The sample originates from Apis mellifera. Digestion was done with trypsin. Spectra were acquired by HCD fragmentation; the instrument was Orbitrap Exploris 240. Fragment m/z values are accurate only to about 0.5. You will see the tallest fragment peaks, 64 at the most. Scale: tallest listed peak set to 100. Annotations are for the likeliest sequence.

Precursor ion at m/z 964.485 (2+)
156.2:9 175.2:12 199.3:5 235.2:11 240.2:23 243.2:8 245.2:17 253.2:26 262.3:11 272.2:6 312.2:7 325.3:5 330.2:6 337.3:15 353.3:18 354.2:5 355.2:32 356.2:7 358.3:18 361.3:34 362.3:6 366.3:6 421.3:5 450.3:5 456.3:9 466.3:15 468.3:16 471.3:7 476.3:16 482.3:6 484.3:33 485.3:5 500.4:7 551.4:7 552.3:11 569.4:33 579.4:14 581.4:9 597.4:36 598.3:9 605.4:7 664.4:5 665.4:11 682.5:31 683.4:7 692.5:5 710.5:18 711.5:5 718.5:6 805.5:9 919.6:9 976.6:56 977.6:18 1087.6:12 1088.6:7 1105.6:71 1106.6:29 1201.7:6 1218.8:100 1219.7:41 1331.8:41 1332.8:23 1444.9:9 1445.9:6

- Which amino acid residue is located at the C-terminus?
  R, arginine.

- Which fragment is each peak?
  175.2 → y1 +R
262.3 → y2 +S
361.3 → y3 +V
476.3 → y4 +D
605.4 → y5 +E
718.5 → y6 +L
805.5 → y7 +S
919.6 → y8 +N
976.6 → y9 +G
1105.6 → y10 +E
1218.8 → y11 +I
1331.8 → y12 +I
1444.9 → y13 +L
240.2 → b2 +[Gln->pyro-Glu]-QK
355.2 → b3 +D
484.3 → b4 +E
597.4 → b5 +L
710.5 → b6 +I
245.2 → y2-NH3
1087.6 → y10-H2O
1201.7 → y11-NH3
337.3 → b3-H2O
466.3 → b4-H2O
579.4 → b5-H2O
692.5 → b6-H2O
456.3 → a4
569.4 → a5
682.5 → a6
356.2 → b3 isotope
362.3 → y3 isotope
485.3 → b4 isotope
598.3 → b5 isotope
711.5 → b6 isotope
977.6 → y9 isotope
1219.7 → y11 isotope
1332.8 → y12 isotope
1445.9 → y13 isotope

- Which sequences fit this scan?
  [Gln->pyro-Glu]-QKDELIIEGNSLEDVSR
Confidence in the match: 99%
Could also be: none in contention